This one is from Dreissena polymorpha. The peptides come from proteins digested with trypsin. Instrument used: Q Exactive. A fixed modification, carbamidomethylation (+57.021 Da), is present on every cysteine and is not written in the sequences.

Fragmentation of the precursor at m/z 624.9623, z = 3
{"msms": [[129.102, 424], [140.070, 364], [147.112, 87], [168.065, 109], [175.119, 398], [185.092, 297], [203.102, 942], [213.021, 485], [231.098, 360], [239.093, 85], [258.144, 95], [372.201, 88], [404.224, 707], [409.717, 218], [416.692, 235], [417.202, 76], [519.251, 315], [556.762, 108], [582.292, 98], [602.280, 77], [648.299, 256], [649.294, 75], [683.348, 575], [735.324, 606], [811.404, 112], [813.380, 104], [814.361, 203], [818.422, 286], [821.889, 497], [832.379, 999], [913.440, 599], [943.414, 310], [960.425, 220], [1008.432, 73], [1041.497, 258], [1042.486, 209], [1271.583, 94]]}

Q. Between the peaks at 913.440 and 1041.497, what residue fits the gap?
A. Between the peaks lies a gap of 128.057, matching glutamine (Q), for which the residue mass is 128.059.

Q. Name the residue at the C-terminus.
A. It is arginine (R).

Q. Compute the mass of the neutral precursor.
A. Neutral mass = 3 × (m/z − 1.00728) = 1871.865 Da.

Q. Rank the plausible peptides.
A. TETNRPVDQPSEDSAAR
Probability: 99%

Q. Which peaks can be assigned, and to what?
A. y1 = 175.119; internal-PS = 185.092; a2 = 203.102; b2 = 231.098; internal-TNR = 372.201; y4 = 404.224; y8++ = 416.692; y5 = 519.251; y6 = 648.299; y7 = 735.324; y15-NH3++ = 813.380; b15++ = 814.361; y15++ = 821.889; y8 = 832.379; b8 = 913.440; y9-NH3 = 943.414; b9 = 1041.497; y12 = 1271.583

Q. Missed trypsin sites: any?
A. None.

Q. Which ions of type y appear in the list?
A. y1, y4, y5, y6, y7, y8, y12 and y15.

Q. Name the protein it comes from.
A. Peptidase C14 caspase domain-containing protein (DPMN_158979, A0A9D4EKR7), residues 230 to 246.